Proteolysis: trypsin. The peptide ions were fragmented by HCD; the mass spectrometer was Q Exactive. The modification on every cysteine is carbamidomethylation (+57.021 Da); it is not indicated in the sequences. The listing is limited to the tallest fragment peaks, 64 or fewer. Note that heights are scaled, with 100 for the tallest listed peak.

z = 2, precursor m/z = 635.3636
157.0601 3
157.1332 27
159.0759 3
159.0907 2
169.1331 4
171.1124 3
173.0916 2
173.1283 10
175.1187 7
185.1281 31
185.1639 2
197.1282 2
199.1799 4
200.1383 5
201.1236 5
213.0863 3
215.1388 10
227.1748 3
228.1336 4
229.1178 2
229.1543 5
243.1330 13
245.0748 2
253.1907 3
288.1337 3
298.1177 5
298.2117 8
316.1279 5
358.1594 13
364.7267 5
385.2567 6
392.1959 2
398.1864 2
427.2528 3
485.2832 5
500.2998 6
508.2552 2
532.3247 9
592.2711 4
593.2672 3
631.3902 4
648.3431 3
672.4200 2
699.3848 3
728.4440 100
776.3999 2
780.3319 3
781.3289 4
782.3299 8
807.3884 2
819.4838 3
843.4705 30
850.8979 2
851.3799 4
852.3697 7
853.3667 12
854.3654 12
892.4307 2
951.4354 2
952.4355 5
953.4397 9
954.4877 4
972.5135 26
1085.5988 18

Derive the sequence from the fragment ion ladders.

The neutral mass is 1268.713 Da for the 2+ precursor at m/z 635.3636.

Stepping through the y ions from the C-terminus, beginning from water plus a proton (19.018):
y2 229.1543: +210.1365 = possibly L/I + P
y3 385.2567: +156.1024 = R
y4 532.3247: +147.0680 = F
y5 631.3902: +99.0655 = V
y6 728.4440: +97.0538 = P
y7 843.4705: +115.0265 = D
y8 972.5135: +129.0430 = E
y9 1085.5988: +113.0853 = L/I
Intact peptide (MH+) less the final y ion: 184.12 = possibly A + L/I

Take a proton (1.007) as the start and read the b series from the N-terminus:
b2 185.1281: +184.1208 = possibly A + L/I
b3 298.2117: +113.0836 = L/I
b4 427.2528: +129.0411 = E

Combined: [gap 184.1208]LEDPVFR[gap 210.1365]. These steps give only the mass of each gap. Mass does not tell L from I, so L stands for either.

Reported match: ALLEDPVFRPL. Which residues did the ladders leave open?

184.1208 Da is AL, whose residues add up to 184.121.
210.1365 Da is PL, whose residues add up to 210.137.
Peptide mass: 1268.713 Da (calculated).

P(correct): 0.99
Annotation: 157.1332 [a2] | 169.1331 [internal PV-CO] | 185.1281 [b2] | 197.1282 [internal PV] | 199.1799 [internal LL-CO] | 213.0863 [internal DP] | 215.1388 [internal LE-CO] | 227.1748 [internal LL] | 229.1543 [y2] | 243.1330 [internal LE] | 245.0748 [internal ED] | 298.2117 [b3] | 358.1594 [internal LED] | 364.7267 [y6^2] | 385.2567 [y3] | 427.2528 [b4] | 500.2998 [internal PVFR] | 532.3247 [y4] | 631.3902 [y5] | 728.4440 [y6] | 843.4705 [y7] | 972.5135 [y8] | 1085.5988 [y9]